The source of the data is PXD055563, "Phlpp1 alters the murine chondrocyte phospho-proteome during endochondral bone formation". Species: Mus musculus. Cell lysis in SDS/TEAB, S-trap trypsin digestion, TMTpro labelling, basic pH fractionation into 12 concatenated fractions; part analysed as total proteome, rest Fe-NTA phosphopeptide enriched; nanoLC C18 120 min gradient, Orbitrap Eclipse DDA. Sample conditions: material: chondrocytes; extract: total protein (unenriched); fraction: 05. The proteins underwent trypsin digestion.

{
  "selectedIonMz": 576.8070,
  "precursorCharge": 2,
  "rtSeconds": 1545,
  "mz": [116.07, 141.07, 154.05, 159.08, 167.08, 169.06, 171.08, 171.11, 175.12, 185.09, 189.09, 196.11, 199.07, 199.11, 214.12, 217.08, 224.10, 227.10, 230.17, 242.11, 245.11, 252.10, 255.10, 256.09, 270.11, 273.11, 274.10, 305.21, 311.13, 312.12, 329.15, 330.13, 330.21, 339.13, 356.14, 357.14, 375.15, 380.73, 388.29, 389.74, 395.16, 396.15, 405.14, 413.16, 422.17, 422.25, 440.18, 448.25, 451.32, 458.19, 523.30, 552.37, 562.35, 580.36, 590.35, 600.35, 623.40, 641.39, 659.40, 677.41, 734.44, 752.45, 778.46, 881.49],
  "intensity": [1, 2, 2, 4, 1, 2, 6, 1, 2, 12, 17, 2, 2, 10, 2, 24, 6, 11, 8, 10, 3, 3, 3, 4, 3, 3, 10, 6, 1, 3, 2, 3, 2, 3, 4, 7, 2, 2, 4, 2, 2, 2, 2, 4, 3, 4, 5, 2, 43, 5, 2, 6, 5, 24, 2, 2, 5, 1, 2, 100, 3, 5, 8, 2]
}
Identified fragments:
mz,ion
451.32,y1
580.36,y2
677.41,y3
778.46,y4
389.74,y4²⁺
217.08,b2
274.10,b3
375.15,b4
562.35,y2-H2O
659.40,y3-H2O
380.73,y4-H2O²⁺
199.07,b2-H2O
256.09,b3-H2O
357.14,b4-H2O
458.19,b5-H2O
189.09,a2
141.07,int GT-H2O
159.08,int GT
171.11,int TP-CO
199.11,int TP
227.10,int PE
305.21,intact tag
Peptide call: SEGTTPEK(+304.21) 99%
Error: -0.0 ppm
Explained intensity: 67%
Cleavages seen: 6 of 7
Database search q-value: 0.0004
From protein: Myb-binding protein 1A (Mybbp1a, Q7TPV4)